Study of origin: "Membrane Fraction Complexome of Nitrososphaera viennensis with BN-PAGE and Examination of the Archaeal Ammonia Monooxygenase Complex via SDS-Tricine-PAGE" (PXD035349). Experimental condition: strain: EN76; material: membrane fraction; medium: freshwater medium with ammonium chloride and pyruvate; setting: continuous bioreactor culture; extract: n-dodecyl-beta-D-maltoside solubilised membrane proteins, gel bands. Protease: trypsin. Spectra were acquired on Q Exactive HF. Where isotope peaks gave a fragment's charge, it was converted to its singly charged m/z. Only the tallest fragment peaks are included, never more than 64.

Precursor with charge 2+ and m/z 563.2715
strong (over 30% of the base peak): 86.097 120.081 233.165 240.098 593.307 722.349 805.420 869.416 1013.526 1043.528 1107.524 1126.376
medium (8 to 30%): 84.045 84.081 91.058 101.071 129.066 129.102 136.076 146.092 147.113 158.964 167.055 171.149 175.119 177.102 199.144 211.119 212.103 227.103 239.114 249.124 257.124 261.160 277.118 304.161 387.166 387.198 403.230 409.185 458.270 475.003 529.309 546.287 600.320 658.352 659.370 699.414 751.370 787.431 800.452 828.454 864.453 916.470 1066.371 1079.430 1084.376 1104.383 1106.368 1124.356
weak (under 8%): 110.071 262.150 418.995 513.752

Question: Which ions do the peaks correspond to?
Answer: y1 (175.119), y2 (262.150), y3 (409.185), y5 (593.307), y6 (722.349), y7 (869.416), b2 (257.124), y4-CH4SO (458.270), y5-CH4SO (529.309), y6-CH4SO (658.352), y7-CH4SO (805.420), b2-H2O (239.114), b2-NH3 (240.098), b3-NH3 (387.166), a1 (101.071), imm(E-H2O) (84.045), imm(L/I) (86.097), imm(F) (120.081)

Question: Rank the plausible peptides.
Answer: QQFEALM(+15.99)SR, probability 99%

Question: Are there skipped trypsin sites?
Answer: None.

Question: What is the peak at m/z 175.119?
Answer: What appears at m/z 175.119 is y1, namely the last residue (R), charge 1+.

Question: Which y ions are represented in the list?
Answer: y1, y2, y3, y5, y6 and y7.

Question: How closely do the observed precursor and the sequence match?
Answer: The mass error is 0.0 ppm, as the calculated m/z is 563.2715.